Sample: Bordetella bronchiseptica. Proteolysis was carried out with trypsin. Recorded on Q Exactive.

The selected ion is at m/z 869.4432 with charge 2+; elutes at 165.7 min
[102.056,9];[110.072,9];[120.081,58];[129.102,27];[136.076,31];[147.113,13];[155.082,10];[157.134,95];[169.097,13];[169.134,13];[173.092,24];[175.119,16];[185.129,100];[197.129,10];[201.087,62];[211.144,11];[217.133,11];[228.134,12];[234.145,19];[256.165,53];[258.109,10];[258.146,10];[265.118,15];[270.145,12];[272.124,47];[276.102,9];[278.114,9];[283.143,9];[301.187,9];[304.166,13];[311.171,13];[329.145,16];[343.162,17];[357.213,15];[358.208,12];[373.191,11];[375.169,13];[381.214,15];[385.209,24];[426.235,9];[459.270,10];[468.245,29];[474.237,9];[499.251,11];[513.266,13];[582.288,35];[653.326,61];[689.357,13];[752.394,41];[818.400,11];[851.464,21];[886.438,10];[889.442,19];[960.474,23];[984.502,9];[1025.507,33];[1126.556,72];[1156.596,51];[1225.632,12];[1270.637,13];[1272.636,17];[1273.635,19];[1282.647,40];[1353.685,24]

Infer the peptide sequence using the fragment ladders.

The precursor ion (m/z 869.4432, charge 2+) has a neutral mass of 1736.872 Da.

Take water plus a proton (19.018) as the start and read the y series from the C-terminus:
y1 147.113: +128.095 = K
y2 234.145: +87.032 = S
y3 381.214: +147.069 = F
y4 468.245: +87.031 = S
y5 582.288: +114.043 = N
y6 653.326: +71.038 = A
y7 752.394: +99.068 = V
y8 851.464: +99.070 = V
y? 1025.507: +174.043 = a gap, not read here
y? 1126.556: +101.049 = T
y? 1225.632: +99.076 = V
y? 1282.647: +57.015 = G
y? 1353.685: +71.038 = A
Step from the final y ion to the whole peptide (MH+): 384.19 = a gap, not read here

Start at 1.007 (a proton) and follow the b series from the N-terminus:
b2 185.129: +184.122 = perhaps A + L/I (order unknown)
b3 256.165: +71.036 = A
b4 385.209: +129.044 = E
b? 513.266: +128.057 = perhaps Q, or A + G (order unknown)
b? 1156.596: +643.330 = a gap, not read here
b? 1270.637: +114.041 = N

That gives {184.122}AEAGVT{174.043}VVANSFSK; these steps do not settle the rest.

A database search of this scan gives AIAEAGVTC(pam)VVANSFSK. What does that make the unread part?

184.122: AI, 184.121 by calculation
174.043: C(pam), 174.046 by calculation
Peptide mass: 1736.877 Da (calculated).

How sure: 90%
Explained peaks: 147.113: y1 +K, 234.145: y2 +S, 381.214: y3 +F, 468.245: y4 +S, 582.288: y5 +N, 653.326: y6 +A, 752.394: y7 +V, 851.464: y8 +V, 426.235: y8²⁺, 1025.507: y9 +C(pam), 1126.556: y10 +T, 1225.632: y11 +V, 1282.647: y12 +G, 1353.685: y13 +A, 185.129: b2 +AI, 256.165: b3 +A, 385.209: b4 +E, 513.266: b6 +AG, 1156.596: b12, 1270.637: b13 +N, 129.102: y1-H2O, 157.134: a2, 357.213: a4, 173.092: int(AE-CO), 201.087: int(AE), 228.134: int(AGV), 258.109: int(EAG), 258.146: int(GVT), 272.124: int(AEA), 276.102: int(TC(pam)), 329.145: int(AEAG), 373.191: int(C(pam)VV), 375.169: int(VTC(pam)), 474.237: int(VTC(pam)V), 102.056: imm(E), 120.081: imm(F)